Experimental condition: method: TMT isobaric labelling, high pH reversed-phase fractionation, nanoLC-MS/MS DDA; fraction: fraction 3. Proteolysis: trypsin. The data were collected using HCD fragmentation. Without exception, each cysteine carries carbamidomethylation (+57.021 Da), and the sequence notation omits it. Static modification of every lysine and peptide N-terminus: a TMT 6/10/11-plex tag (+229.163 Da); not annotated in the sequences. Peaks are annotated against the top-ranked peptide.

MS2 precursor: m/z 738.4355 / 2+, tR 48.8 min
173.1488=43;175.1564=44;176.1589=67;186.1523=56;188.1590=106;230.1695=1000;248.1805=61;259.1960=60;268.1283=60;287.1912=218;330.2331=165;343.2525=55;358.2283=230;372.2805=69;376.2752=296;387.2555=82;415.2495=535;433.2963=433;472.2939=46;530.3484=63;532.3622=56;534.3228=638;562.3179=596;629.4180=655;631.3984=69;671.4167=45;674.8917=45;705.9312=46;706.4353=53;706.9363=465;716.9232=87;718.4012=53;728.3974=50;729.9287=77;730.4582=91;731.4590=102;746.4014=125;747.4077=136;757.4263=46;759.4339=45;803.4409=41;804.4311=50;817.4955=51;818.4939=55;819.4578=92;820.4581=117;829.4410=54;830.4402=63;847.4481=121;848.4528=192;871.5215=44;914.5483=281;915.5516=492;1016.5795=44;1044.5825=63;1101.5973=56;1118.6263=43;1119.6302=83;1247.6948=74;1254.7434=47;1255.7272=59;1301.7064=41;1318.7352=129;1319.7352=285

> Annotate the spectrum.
{"230.1695": "tag ion", "259.1960": "a1", "287.1912": "b1", "330.2331": "a2", "358.2283": "b2", "376.2752": "y1", "387.2555": "a3", "415.2495": "b3", "433.2963": "y2", "532.3622": "y3", "534.3228": "a4", "562.3179": "b4", "629.4180": "y4", "728.3974": "b6-H2O", "730.4582": "y5", "746.4014": "b6", "817.4955": "y6", "819.4578": "a7", "829.4410": "b7-H2O", "847.4481": "b7", "914.5483": "y7", "1044.5825": "y8-NH3"}

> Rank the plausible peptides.
1. GAGFPSTPVGK | 99%